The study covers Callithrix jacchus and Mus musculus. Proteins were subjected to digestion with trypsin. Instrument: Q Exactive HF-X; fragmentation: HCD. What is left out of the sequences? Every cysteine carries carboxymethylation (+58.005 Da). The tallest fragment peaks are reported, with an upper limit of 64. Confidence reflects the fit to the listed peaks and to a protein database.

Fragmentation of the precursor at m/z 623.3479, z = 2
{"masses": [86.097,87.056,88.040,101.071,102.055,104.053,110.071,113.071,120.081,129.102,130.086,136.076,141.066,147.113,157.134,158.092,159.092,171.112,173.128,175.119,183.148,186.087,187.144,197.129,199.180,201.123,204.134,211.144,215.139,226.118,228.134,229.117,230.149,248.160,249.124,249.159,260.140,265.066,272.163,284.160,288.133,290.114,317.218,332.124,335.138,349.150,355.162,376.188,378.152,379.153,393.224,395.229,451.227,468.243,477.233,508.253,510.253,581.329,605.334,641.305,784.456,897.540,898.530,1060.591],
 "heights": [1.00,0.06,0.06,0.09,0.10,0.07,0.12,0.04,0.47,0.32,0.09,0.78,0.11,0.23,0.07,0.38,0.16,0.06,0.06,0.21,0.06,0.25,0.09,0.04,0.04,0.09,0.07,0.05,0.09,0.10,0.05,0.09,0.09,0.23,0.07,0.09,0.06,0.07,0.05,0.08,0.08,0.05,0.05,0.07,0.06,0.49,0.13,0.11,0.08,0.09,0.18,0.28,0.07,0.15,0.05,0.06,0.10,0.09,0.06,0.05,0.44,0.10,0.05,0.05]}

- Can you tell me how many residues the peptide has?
  The peptide has 11 residues.

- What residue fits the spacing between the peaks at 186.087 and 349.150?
  Observed 163.063, residue mass 163.063, matched to tyrosine (Y).

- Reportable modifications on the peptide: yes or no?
  No, none.

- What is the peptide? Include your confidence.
  NAYLPQELLGK
Chance of being right: 0.99
Other possibilities: none close

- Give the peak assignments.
  86.097 (Imm-L/I) | 87.056 (a1) | 101.071 (Imm-Q) | 102.055 (Imm-E) | 129.102 (y1-H2O) | 130.086 (y1-NH3) | 136.076 (Imm-Y) | 147.113 (y1) | 158.092 (a2) | 171.112 (internal LG) | 183.148 (internal LP-CO) | 186.087 (b2) | 204.134 (y2) | 211.144 (internal LP) | 226.118 (internal PQ) | 317.218 (y3) | 332.124 (b3-NH3) | 349.150 (b3) | 355.162 (internal PQE) | 468.243 (internal LPQE) | 581.329 (internal PQELL) | 784.456 (y7) | 897.540 (y8)

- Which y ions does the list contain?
  y1, y2, y3, y7 and y8.

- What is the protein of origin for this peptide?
  Small ribosomal subunit protein mS29 (DAP3, F7G6R9, Callithrix jacchus), residues 321 to 331.

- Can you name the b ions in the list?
  b2 and b3.

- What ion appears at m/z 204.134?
  m/z: 204.134 | Ion: y2 | Description: the last 2 residues (GK), charge 1+